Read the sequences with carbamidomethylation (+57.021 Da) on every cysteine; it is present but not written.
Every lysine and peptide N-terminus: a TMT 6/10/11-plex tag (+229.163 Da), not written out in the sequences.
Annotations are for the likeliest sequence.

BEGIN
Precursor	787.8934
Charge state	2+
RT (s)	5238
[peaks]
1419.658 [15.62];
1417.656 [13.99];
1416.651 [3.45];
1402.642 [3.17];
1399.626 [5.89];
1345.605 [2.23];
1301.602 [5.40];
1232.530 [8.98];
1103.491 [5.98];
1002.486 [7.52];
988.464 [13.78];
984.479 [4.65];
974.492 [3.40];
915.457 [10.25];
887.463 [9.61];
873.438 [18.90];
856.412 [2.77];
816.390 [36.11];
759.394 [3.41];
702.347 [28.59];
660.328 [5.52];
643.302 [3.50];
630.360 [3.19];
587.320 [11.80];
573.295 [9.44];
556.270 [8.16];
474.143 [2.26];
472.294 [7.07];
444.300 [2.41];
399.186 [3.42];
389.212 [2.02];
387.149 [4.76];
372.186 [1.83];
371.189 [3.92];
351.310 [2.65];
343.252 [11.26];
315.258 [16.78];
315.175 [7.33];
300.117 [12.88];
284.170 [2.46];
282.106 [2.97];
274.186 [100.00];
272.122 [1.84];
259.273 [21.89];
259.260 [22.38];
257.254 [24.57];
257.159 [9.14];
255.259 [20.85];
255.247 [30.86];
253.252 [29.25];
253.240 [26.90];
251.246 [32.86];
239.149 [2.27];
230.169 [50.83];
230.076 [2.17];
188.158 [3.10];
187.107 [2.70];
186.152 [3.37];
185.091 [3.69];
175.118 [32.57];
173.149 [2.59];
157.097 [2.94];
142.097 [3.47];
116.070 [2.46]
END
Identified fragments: 157.097 [SP-CO internal] | 175.118 [y1] | 185.091 [SP internal] | 187.107 [VS internal] | 230.076 [DN internal] | 230.169 [cleaved tag] | 257.159 [y2-NH3] | 272.122 [SPS internal] | 274.186 [y2] | 282.106 [PSD-H2O internal] | 300.117 [PSD internal] | 315.258 [a1] | 343.252 [b1] | 371.189 [VSPS internal] | 372.186 [y3-NH3] | 387.149 [SPSD internal] | 389.212 [y3] | 399.186 [PSDV internal] | 444.300 [a2] | 472.294 [b2] | 474.143 [EDDN internal] | 556.270 [y5-NH3] | 573.295 [y5] | 587.320 [b3] | 643.302 [y6-NH3] | 660.328 [y6] | 702.347 [b4] | 759.394 [y7] | 816.390 [b5] | 856.412 [y8-NH3] | 873.438 [y8] | 887.463 [a6] | 915.457 [b6] | 974.492 [a7] | 984.479 [b7-H2O] | 988.464 [y9] | 1002.486 [b7] | 1103.491 [y10] | 1232.530 [y11] | 1301.602 [b10]
Peptide: IEDDNVSPSDVR
Est. probability: 0.99
Other candidates: none close
Monoisotopic mass: 1573.7787 Da
Matched intensity: 62%
Cleavages seen: 10 of 11
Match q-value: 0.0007
Protein match: Filamin (MGAL_10B000650, A0A8B6DL76)
Position in protein: 366-377
Organism: Mytilus galloprovincialis

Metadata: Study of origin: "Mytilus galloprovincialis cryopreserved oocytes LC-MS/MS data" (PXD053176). The analysed material came from Mytilus galloprovincialis. Conditions of this sample: material: oocytes; multiplexed conditions: seawater control, DMSO 1.5 M, ethylene glycol 1.5 M, each cryoprotectant with flash freezing or monitored slow freezing; fraction: 1. Peptides were generated by digestion with trypsin. Mass spectrometer used: LTQ Orbitrap Elite.